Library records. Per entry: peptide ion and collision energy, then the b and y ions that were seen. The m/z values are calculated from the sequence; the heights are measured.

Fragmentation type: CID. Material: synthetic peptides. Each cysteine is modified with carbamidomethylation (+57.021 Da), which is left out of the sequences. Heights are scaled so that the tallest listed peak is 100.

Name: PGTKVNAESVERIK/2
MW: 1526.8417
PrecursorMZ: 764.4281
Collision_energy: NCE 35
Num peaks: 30
256.13 6 b3
260.20 2 y2
384.22 23 b4
399.21 3 b8++
416.30 21 y3
466.26 18 y8++
483.29 15 b5
523.29 3 y9++
545.34 18 y4
572.82 3 y10++
597.34 13 b6
634.83 60 b12++
636.87 32 y11++
644.41 15 y5
668.37 26 b7
687.39 29 y12++
691.38 97 b13++
715.90 27 y13++
731.44 52 y6
797.42 23 b8
860.48 29 y7
884.45 5 b9
931.52 31 y8
983.52 8 b10
1045.56 100 y9
1112.56 21 b11
1144.63 58 y10
1268.66 10 b12
1272.73 3 y11
1381.74 2 b13

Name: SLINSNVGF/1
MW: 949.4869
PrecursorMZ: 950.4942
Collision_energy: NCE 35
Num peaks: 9
428.25 2 b4
436.22 2 y4
515.28 3 b5
523.25 4 y5
629.33 8 b6
637.29 9 y6
728.39 100 b7
750.38 19 y7
785.42 14 b8

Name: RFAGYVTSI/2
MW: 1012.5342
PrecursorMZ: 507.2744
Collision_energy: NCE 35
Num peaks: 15
219.13 52 y2
304.18 23 b2
320.18 52 y3
347.69 4 b6++
375.21 5 b3
398.21 21 b7++
419.25 39 y4
432.24 7 b4
441.73 36 b8++
595.30 39 b5
639.33 4 y6
694.37 100 b6
710.37 2 y7
795.41 95 b7
882.45 48 b8

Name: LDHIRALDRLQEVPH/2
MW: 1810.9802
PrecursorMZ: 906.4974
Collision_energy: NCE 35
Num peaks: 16
635.36 2 b5
666.38 5 b11++
706.40 8 b6
722.38 5 y6
723.91 25 y12++
730.90 18 b12++
780.44 17 b13++
792.44 100 y13++
819.48 2 b7
828.96 16 b14++
849.96 1 y14++
878.48 25 y7
934.51 26 b8
993.51 1 y8
1090.61 1 b9
1177.63 2 y10

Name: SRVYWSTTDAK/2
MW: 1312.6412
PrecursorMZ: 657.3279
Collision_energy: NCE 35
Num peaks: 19
218.15 24 y2
244.14 4 b2
333.18 5 y3
343.21 3 b3
434.22 5 y4
506.27 6 b4
535.27 3 y5
584.28 3 b10++
613.81 2 y10++
622.30 12 y6
692.35 18 b5
779.38 10 b6
808.38 5 y7
880.43 6 b7
971.45 5 y8
981.48 7 b8
1070.52 5 y9
1096.51 100 b9
1167.54 21 b10

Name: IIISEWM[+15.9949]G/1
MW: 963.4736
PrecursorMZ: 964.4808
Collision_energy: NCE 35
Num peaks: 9
340.26 3 b3
409.15 57 y3
538.20 10 y4
556.33 14 b5
625.23 56 y5
738.31 62 y6
742.41 75 b6
851.40 6 y7
889.45 100 b7

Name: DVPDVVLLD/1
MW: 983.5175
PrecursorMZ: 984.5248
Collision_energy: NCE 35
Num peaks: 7
312.16 2 b3
427.18 1 b4
526.25 6 b5
625.32 16 b6
738.40 28 b7
770.43 22 y7
851.49 100 b8